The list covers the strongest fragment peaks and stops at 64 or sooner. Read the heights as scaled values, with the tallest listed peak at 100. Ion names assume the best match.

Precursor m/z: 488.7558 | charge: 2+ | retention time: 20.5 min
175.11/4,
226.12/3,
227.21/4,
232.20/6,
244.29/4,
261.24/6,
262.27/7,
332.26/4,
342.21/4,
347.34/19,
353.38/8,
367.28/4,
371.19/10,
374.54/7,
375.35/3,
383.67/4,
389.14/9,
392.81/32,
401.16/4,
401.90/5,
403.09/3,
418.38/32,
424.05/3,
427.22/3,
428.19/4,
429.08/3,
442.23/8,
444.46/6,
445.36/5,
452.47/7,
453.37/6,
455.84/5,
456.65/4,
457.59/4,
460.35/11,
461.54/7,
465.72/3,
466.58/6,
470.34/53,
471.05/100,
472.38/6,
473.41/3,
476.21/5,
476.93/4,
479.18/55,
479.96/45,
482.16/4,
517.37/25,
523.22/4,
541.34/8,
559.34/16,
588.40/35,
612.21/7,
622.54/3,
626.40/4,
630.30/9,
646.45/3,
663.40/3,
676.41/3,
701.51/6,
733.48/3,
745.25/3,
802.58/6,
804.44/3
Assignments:
* 232.20 = y2 +GR
* 347.34 = y3 +D
* 418.38 = y4 +A
* 517.37 = y5 +V
* 588.40 = y6 +A
* 701.51 = y7 +I
* 389.14 = b4
* 460.35 = b5 +A
* 559.34 = b6 +V
* 630.30 = b7 +A
* 371.19 = b4-H2O
* 442.23 = b5-H2O
* 541.34 = b6-H2O
ID: SSTIAVADGR
Chance of being right: 99%
PTMs: none | Molecular formula: C39H69N13O16 | Theoretical neutral mass: 975.4985 Da | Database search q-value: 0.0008 | Measured neutral mass: 975.497 Da | Order not shown by the fragments: S1-T3, G9-R10

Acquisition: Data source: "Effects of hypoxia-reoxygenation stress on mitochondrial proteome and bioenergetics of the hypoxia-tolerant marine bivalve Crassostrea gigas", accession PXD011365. Organism of origin: Magallana gigas. Experimental condition: material: gill mitochondria. Peptides were produced with trypsin as the protease. Fragmentation was done with CID. Fragments were measured at unit resolution, so match them within 0.5 m/z.